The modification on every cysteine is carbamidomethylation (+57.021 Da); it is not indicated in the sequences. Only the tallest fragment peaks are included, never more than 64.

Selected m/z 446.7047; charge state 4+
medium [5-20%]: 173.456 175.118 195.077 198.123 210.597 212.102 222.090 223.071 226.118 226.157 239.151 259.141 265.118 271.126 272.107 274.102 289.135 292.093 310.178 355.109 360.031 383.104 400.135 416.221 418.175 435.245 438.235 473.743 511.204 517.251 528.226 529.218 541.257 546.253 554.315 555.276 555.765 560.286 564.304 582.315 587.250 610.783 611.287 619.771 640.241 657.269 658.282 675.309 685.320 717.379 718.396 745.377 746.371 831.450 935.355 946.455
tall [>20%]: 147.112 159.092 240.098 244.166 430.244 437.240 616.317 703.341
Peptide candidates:
1) EQCKEYDKSGEWPK - 99%
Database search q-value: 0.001 | From protein: Acyl-CoA dehydrogenase, C-terminal domain protein (acdA, D5REL3) | Precursor neutral mass: 1782.790 Da
Labelled peaks:
147.112: y1
159.092: W immonium
226.157: y2-H2O
240.098: b2-H2O
244.166: y2
274.102: SGE internal
289.135: CK internal
400.135: b3-H2O
416.221: y7++
418.175: CKE internal
430.244: y3
473.743: y8++
528.226: b4-H2O
546.253: y9-H2O++
555.276: y9++
610.783: y10-H2O++
611.287: y10-NH3++
616.317: y5
657.269: b5-H2O
675.309: y11-NH3++
685.320: y6-H2O
703.341: y6
831.450: y7
935.355: b7-H2O
946.455: y8

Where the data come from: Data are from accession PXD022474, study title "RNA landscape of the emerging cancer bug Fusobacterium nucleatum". Material from Fusobacterium nucleatum subsp. nucleatum ATCC 23726 was analysed. Proteins alkylated, acetone precipitated and trypsin digested; peptides desalted and analysed by nano LC-MS/MS on an Orbitrap Fusion with PicoView ion source. Protease used: trypsin. Acquisition details: instrument Orbitrap Fusion, fragmentation HCD.